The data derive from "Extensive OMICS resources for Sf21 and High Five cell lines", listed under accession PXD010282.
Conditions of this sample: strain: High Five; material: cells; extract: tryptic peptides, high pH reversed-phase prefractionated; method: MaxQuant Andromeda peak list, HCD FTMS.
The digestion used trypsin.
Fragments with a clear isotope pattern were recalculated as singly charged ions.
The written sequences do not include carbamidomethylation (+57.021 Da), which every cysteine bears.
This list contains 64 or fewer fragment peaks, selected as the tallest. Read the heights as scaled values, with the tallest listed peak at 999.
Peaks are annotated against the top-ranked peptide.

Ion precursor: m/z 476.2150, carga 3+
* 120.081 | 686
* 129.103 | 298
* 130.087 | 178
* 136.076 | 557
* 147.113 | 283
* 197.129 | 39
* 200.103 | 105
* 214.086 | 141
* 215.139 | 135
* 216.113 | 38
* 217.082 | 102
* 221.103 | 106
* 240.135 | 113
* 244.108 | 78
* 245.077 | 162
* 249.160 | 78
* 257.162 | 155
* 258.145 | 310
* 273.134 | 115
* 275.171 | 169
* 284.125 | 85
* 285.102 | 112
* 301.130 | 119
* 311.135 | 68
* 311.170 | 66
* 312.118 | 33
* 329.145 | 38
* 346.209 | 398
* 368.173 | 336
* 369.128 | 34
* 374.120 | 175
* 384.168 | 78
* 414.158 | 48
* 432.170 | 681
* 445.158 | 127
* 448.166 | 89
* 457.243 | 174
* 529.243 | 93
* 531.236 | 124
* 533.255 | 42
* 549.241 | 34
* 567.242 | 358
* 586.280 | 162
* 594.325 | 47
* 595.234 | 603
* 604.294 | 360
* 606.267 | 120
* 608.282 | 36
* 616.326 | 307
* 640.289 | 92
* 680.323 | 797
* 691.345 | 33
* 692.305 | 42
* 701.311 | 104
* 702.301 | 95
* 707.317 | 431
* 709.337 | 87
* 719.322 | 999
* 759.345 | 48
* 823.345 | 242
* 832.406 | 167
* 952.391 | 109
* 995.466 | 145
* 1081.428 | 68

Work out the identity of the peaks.
y1 147.113; y2 275.171; y3 346.209; y5 604.294; y6 719.322; y7 832.406; y8 995.466; y10(2+) 640.289; b3 432.170; b4 595.234; b6 823.345; b7 952.391; b8 1081.428; y1-H2O 129.103; y1-NH3 130.087; y2-H2O 257.162; y2-NH3 258.145; y4-H2O 457.243; y5-H2O 586.280; y6-H2O 701.311; y6-NH3 702.301; y10-CH4SO(2+) 608.282; b3-CH4SO 368.173; b3-H2O 414.158; b4-CH4SO 531.236; b6-CH4SO 759.345; a4 567.242; int(AQ) 200.103; int(DE-CO) 217.082; int(DE) 245.077; int(HY-CO) 273.134; int(M(+15.99)H) 285.102; int(HY) 301.130; int(EAQ-H2O) 311.135; int(EAQ) 329.145; int(DEE) 374.120; int(DEEA) 445.158; int(M(+15.99)HY) 448.166; int(HYID) 529.243; imm. F 120.081; imm. Y 136.076

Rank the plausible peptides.
FM(+15.99)HYIDEEAQK (prob. 0.99)

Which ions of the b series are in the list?
b3, b4, b6, b7 and b8.

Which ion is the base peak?
m/z 719.322 = y6; the last 6 residues (DEEAQK), charge 1+.